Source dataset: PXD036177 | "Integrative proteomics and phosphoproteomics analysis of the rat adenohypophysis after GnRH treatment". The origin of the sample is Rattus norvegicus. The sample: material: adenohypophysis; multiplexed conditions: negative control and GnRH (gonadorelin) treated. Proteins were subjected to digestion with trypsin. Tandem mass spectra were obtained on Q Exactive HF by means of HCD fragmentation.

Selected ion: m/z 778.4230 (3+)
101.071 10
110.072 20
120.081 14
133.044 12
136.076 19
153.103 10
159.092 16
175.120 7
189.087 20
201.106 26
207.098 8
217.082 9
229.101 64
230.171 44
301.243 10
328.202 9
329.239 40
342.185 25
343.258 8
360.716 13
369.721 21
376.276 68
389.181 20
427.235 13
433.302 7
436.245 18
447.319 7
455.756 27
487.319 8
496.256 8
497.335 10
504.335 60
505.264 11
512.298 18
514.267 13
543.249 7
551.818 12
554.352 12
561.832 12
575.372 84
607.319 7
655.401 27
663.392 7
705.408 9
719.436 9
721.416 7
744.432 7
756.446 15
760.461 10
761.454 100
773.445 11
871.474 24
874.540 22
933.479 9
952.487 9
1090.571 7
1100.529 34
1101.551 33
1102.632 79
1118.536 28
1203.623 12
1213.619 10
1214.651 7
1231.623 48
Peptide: (tmt)-VPAGTTDC(cam)SLPMIWAQK(tmt) (99%)
Molecular formula: C98[13C]8H171N23[15N]2O29S2 | Explained intensity: 69% | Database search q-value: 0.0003 | Protein: Ro60, Y RNA binding protein (Ro60, A0ABK0LK12) | Position in protein: 461-477 | Observed mass: 2332.247 Da | Residues the ladder does not order: P2-A3, C8-S9, P11-M12
Fragment ions: immonium Q 101.071, immonium C(cam) 133.044, immonium W 159.092, internal-TD-CO 189.087, internal-PM-CO 201.106, internal-TD 217.082, internal-PM 229.101, tag ion 230.171, a1 301.243, b1 329.239, internal-LPM 342.185, y1 376.276, b3 497.335, y2 504.335, y7²⁺ 551.818, b4 554.352, y3 575.372, b5 655.401, y4-NH3 744.432, b6 756.446, y4 761.454, b7 871.474, y5 874.540, b9-H2O 1100.529, y7 1102.632, b9 1118.536, a10 1203.623, b10-H2O 1213.619, b10 1231.623